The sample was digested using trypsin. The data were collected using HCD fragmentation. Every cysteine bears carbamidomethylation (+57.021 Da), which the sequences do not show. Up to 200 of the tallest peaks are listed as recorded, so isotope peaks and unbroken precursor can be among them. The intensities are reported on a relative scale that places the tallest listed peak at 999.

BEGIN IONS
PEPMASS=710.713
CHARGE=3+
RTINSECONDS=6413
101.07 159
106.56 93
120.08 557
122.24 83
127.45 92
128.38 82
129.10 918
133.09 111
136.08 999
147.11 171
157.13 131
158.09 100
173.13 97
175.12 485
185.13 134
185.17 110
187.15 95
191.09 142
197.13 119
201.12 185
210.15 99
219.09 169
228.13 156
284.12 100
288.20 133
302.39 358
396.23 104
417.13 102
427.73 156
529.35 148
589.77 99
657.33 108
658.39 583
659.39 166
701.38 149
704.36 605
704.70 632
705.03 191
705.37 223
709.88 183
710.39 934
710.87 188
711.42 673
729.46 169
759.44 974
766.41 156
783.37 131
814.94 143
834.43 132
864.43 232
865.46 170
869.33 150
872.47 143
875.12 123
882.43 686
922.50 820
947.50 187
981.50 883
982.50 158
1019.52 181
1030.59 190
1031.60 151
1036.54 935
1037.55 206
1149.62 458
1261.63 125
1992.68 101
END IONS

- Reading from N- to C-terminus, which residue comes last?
  Arginine, i.e. R.

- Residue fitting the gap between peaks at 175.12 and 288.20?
  The distance between the peaks is 113.08, which fits the residue mass of leucine or isoleucine (L/I), 113.08.

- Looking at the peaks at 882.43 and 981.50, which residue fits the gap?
  Between the peaks lies a gap of 99.07, matching valine (V), for which the residue mass is 99.07.

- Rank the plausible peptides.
  1. YGAFKESVVINYTEQLLR (confident)

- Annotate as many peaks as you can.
  101.07 -> immonium Q, 120.08 -> immonium F, 136.08 -> immonium Y, 158.09 -> y1-17, 175.12 -> y1, 228.13 -> internal-IN, 288.20 -> y2, 529.35 -> y4, 658.39 -> y5, 659.39 -> y5 13C, 759.44 -> y6, 783.37 -> b7, 864.43 -> b8-18, 882.43 -> b8, 922.50 -> y7, 981.50 -> b9, 1019.52 -> y8-17, 1036.54 -> y8, 1037.55 -> y8 13C, 1149.62 -> y9

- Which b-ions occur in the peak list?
  b7, b8 and b9.

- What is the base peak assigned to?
  m/z 136.08 is immonium Y: the immonium ion of tyrosine.

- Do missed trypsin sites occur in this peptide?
  1, on the C-terminal side of K5.

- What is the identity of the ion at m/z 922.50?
  Peak at m/z 922.50, assigned y7: the last 7 residues (YTEQLLR), charge 1+.